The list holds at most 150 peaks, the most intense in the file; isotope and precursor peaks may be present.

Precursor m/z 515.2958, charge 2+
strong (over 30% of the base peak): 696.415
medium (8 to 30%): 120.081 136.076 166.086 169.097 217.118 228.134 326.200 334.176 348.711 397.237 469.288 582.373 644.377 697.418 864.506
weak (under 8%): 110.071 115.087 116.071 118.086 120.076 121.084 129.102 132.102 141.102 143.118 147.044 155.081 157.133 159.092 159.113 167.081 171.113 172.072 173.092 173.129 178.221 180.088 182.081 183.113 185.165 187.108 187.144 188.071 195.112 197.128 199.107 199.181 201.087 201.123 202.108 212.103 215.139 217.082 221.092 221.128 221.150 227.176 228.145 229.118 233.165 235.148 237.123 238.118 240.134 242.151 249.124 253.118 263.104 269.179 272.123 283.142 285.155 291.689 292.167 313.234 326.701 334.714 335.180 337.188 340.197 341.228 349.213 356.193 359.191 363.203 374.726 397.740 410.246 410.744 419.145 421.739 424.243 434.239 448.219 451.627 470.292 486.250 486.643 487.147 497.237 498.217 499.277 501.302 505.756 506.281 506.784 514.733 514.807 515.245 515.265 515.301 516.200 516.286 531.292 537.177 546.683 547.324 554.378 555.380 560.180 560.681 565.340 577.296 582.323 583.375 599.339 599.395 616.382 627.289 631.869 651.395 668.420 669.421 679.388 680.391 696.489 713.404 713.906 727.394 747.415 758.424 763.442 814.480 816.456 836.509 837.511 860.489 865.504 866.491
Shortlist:
  RAIQINPAF (0.99)
Modifications: none
Elemental formula: C47H76N14O12
Theoretical neutral mass: 1028.5767 Da
Precursor mass error: +0.3 ppm
Backbone bonds with an ion: 7 of 8
Species: Homo sapiens
Assignments:
* 166.09 = y1
* 237.12 = y2
* 334.18 = y3
* 448.22 = y4
* 228.15 = b2
* 341.23 = b3
* 469.29 = b4
* 235.15 = b4^2
* 582.37 = b5
* 291.69 = b5^2
* 696.42 = b6
* 348.71 = b6^2
* 397.24 = b7^2
* 864.51 = b8
* 565.34 = b5-NH3
* 679.39 = b6-NH3
* 340.20 = b6-NH3^2
* 424.24 = b8-NH3^2
* 313.23 = a3
* 554.38 = a5
* 668.42 = a6
* 836.51 = a8
* 506.78 = p-NH3^2
* 141.10 = PA-CO internal
* 169.10 = PA internal
* 212.10 = NP internal
* 228.13 = IN internal
* 242.15 = IQ internal
* 283.14 = NPA internal
* 356.19 = QIN internal
* 120.08 = imm F
* 121.08 = imm F iso1
* 335.18 = y3 iso1
* 349.21 = b6^2 iso1
* 397.74 = b7^2 iso1
* 470.29 = b4 iso1
* 555.38 = a5 iso1
* 583.38 = b5 iso1
* 669.42 = a6 iso1
* 680.39 = b6-NH3 iso1
* 697.42 = b6 iso1
* 837.51 = a8 iso1
* 865.50 = b8 iso1

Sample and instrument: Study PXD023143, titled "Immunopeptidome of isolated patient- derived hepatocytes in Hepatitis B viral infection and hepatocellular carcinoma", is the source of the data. Species of origin: Homo sapiens. Conditions of this sample: extract: HLA-I bound peptides (immunoprecipitation). No protease was used to prepare these peptides. Spectra from Orbitrap Fusion Lumos, fragmentation method HCD.